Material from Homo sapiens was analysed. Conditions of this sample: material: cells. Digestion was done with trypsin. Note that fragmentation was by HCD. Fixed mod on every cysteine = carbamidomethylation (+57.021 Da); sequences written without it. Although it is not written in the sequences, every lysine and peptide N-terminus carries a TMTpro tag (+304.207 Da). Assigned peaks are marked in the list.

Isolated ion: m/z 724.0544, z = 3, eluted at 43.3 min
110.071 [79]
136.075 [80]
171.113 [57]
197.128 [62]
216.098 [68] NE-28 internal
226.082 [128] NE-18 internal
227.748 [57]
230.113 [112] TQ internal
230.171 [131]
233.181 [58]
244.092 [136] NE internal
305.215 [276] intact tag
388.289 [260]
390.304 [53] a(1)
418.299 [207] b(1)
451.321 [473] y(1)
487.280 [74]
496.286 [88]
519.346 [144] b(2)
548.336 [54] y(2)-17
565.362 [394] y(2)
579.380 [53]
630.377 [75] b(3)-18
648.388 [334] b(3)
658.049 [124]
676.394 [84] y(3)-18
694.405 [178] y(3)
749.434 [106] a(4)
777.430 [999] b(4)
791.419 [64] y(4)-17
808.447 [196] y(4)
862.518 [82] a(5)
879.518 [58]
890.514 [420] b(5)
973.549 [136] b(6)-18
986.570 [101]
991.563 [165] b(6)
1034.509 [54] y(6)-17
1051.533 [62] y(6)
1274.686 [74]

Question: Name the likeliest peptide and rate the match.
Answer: LTEELTQNENENK [confident]

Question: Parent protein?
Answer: Centrosomal protein of 128 kDa (CEP128, Q6ZU80), residues 764 to 776.